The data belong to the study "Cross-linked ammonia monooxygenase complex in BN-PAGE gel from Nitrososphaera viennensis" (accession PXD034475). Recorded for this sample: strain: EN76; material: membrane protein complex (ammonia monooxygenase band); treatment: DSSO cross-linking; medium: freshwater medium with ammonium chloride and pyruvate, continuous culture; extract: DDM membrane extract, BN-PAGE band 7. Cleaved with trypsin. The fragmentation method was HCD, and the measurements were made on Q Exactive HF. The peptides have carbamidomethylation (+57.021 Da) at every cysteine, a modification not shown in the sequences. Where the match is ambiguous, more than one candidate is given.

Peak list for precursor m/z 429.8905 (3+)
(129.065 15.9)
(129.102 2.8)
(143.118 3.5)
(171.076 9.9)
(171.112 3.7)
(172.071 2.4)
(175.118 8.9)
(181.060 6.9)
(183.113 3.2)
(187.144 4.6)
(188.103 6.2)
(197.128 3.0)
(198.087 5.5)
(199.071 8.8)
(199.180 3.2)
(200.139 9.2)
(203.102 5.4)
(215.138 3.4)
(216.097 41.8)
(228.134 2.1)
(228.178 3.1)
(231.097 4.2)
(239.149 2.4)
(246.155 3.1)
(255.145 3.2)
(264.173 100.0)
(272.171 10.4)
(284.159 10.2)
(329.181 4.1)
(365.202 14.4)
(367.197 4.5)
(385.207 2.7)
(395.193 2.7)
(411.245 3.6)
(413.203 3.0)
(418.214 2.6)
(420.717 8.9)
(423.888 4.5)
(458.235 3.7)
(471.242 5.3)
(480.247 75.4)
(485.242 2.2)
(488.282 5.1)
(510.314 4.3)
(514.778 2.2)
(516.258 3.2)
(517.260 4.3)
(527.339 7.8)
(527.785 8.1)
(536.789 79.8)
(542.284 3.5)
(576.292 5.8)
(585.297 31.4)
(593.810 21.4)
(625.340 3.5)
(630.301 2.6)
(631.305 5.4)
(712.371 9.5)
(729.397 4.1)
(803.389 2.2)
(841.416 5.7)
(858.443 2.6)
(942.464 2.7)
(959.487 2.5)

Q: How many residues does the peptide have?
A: 11 residues long.

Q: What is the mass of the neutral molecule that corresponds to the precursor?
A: A neutral mass of 1286.650 Da follows from (m/z − 1.00728) × 3.

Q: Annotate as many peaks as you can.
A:
y1 175.118
y2 272.171
y4 527.339
y4(2+) 264.173
y6 729.397
y6(2+) 365.202
y7 858.443
y8 959.487
y8(2+) 480.247
y9(2+) 536.789
y10(2+) 593.810
b2 216.097
b3 329.181
y2-NH3 255.145
y3-NH3 411.245
y4-NH3 510.314
y5-NH3 625.340
y6-NH3 712.371
y7-NH3 841.416
y7-H2O(2+) 420.717
y8-NH3 942.464
y8-H2O(2+) 471.242
y9-H2O(2+) 527.785
y10-NH3(2+) 585.297
b2-H2O 198.087
b2-NH3 199.071
b4-NH3 413.203
a2 188.103
prec-H2O(3+) 423.888
internal-LT-CO 187.144
internal-LT-H2O 197.128
internal-NL-CO 200.139
internal-TE-CO 203.102
internal-LT 215.138
internal-NL 228.134
internal-TE 231.097
internal-SDVR 458.235

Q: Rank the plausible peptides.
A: TNLTESDVRPR 0.99

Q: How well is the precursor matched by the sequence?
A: Using the theoretical m/z of 429.8932, one obtains an error of -6.4 ppm.